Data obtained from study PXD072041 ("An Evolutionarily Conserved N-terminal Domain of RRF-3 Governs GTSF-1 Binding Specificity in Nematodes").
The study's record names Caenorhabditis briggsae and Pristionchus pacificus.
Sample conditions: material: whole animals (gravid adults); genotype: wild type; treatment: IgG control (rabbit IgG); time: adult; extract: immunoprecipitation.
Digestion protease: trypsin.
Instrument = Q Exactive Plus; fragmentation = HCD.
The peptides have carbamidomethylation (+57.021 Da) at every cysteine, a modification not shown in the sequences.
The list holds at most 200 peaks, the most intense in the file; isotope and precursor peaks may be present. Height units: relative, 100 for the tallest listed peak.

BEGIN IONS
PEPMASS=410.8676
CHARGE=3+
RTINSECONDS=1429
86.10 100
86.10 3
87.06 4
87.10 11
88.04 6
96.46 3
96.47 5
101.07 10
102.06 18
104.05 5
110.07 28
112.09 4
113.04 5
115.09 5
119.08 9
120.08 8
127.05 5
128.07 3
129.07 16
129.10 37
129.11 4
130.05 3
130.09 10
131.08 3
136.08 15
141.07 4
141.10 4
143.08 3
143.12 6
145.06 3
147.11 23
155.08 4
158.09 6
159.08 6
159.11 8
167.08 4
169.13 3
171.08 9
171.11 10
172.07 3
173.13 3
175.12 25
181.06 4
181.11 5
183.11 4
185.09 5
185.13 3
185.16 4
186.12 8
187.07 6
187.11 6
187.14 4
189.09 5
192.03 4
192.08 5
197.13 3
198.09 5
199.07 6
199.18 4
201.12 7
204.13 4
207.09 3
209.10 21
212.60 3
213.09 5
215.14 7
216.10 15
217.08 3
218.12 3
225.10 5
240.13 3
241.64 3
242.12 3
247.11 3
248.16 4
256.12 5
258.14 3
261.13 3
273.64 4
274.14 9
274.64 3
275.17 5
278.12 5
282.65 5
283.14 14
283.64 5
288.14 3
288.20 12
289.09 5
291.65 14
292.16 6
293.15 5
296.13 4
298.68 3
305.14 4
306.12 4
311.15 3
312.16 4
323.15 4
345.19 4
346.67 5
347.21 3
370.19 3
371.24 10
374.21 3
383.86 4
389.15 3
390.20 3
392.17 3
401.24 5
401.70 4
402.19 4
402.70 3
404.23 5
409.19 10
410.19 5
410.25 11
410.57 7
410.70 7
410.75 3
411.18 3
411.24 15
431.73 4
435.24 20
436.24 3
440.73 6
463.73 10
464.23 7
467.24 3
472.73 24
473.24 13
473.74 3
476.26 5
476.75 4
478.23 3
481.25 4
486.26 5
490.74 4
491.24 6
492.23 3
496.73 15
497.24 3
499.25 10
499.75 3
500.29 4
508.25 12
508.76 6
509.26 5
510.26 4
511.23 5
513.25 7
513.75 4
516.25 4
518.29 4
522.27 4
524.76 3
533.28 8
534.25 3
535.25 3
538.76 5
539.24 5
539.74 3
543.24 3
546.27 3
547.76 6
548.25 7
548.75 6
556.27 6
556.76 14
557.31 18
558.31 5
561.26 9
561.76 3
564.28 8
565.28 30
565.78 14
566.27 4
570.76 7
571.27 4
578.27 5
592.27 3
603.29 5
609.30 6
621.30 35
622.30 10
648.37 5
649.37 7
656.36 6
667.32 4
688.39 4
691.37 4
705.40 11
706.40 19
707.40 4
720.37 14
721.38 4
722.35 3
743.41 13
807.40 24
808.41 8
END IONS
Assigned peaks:
86.10,immonium L/I
87.06,immonium N
87.10,immonium L/I iso1
102.06,immonium E
104.05,immonium M
110.07,immonium H
112.09,immonium R-NH3
129.11,immonium R
158.09,y1-NH3
159.08,internal GE-CO
159.11,internal SV-CO
175.12,y1
181.11,internal AH-CO
186.12,y3-CH4SO++
187.07,internal GE
187.11,internal SV
198.09,b2-H2O
199.07,b2-NH3
207.09,internal HS-H2O
209.10,internal AH
212.60,b4++
216.10,b2
218.12,y3++
225.10,internal HS
247.11,b5-H2O++
256.12,b5++
261.13,internal M(+15.99)I
273.64,y4-H2O++
278.12,internal AHS-H2O
288.20,y2
296.13,internal AHS
311.15,y5++
323.15,internal NAH
371.24,y3-CH4SO
435.24,y3
436.24,y3 iso1
440.73,y8-CH4SO++
463.73,y8-H2O++
464.23,y8-H2O++ iso1
472.73,y8++
473.24,y8++ iso1
473.74,y8++ iso2
476.26,y9-CH4SO++
476.75,y9-CH4SO++ iso1
499.25,y9-H2O++
499.75,y9-H2O++ iso1
500.29,y4-CH4SO
508.25,y9++
508.76,y9++ iso1
509.26,y9++ iso2
511.23,b5
533.28,y10-CH4SO++
546.27,y4-H2O
556.27,y10-H2O++
556.76,y10-NH3++
564.28,y4
565.28,y10++
565.78,y10++ iso1
566.27,y10++ iso2
603.29,y5-H2O
621.30,y5
622.30,y5 iso1
720.37,y6
721.38,y6 iso1
743.41,y7-CH4SO
807.40,y7
808.41,y7 iso1
ID: TNAHSVGEM(+15.99)IR (99%)
Modifications: oxidation on M9; Formula: C49H83N17O18S; Calculated mass: 1229.5823 Da; Error: -1.1 ppm; Explained intensity: 48%; Cleavages seen: 10 of 10; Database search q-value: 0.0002; Protein: Glucuronosyltransferase (WBGene00278990, A0A2A6C4Q7); Residues: 822-832; Precursor neutral mass: 1229.581 Da